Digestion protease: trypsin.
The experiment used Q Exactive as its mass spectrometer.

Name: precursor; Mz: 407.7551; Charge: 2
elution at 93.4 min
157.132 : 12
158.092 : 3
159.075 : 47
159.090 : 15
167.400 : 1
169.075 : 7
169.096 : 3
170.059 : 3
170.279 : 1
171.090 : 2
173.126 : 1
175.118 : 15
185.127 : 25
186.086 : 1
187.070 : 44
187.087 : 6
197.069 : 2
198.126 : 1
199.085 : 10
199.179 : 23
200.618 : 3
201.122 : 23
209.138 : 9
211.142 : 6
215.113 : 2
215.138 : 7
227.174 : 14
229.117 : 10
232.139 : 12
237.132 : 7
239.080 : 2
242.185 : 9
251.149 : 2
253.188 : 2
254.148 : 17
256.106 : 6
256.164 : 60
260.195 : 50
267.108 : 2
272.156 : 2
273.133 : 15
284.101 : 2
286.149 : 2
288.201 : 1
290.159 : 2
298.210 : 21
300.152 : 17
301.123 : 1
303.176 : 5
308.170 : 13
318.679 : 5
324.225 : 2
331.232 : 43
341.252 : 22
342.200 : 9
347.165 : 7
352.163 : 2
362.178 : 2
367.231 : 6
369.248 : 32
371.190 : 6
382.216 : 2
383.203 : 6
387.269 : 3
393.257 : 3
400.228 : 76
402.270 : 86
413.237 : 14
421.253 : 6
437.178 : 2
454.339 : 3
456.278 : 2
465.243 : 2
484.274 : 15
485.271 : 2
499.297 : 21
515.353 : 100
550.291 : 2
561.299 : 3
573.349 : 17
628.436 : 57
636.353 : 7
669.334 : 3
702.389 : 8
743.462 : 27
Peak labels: 260.20 -> y2 +LK; 331.23 -> y3 +A; 402.27 -> y4 +A; 515.35 -> y5 +I; 628.44 -> y6 +I; 743.46 -> y7 +D; 187.07 -> b2 +AD; 300.15 -> b3 +I; 413.24 -> b4 +I; 484.27 -> b5 +A; 242.19 -> y2-H2O; 159.08 -> a2; 272.16 -> a3; 456.28 -> a5; 157.13 -> IA-CO internal; 185.13 -> IA internal; 199.18 -> II-CO internal; 201.12 -> DI-CO internal; 227.17 -> II internal; 229.12 -> DI internal; 256.16 -> IAA internal; 298.21 -> IIA internal; 342.20 -> DII internal; 369.25 -> IIAA internal
Best hit: ADIIAALK
Posterior probability: 50%
Runners-up: ADILAALK (50%)
I/L variants: identical fragment masses.
Measured neutral mass: 813.496 Da